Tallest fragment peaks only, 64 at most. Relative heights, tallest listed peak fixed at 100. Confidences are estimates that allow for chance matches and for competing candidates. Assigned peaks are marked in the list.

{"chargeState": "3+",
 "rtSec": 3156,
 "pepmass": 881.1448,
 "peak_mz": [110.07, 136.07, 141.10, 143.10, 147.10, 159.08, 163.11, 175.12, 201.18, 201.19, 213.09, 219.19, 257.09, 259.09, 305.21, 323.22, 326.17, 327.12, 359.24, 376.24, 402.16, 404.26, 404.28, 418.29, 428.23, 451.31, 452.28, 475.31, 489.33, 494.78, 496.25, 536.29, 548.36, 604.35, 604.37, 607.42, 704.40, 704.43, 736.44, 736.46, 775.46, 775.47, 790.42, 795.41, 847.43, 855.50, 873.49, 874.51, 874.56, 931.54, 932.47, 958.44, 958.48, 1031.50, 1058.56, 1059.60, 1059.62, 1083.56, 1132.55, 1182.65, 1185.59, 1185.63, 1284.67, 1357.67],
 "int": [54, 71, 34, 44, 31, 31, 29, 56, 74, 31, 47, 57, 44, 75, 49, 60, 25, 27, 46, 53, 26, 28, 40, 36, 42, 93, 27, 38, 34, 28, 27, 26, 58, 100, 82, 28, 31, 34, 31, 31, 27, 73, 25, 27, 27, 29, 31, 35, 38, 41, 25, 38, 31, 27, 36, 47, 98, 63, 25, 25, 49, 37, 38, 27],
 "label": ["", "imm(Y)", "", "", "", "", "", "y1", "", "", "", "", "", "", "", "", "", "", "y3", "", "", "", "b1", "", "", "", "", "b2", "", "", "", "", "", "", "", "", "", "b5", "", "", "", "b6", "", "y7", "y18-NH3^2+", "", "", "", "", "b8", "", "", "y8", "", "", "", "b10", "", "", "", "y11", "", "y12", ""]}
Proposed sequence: (itraq8)-VATGAAVGGAIGGAVGAVYGTYDAIR - 0.90
Modified residues: an iTRAQ 8-plex tag on the N-terminus; Formula: C110[13C]7H189N32[15N]O36; Calculated monoisotopic mass: 2640.4178 Da; Order not shown by the fragments: T3-A5, V7-G8, G9-A10, I11-A14, G16-V18, G20-D23, A24-I25

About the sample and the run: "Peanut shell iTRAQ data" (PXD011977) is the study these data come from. This sample is of Arachis hypogaea origin. The sample: run type: fraction series; material: shell; extract: high-pH reversed-phase peptide fraction; itraq channels: mixed treatment conditions. enzyme=trypsin. Spectrometer: TripleTOF 5600.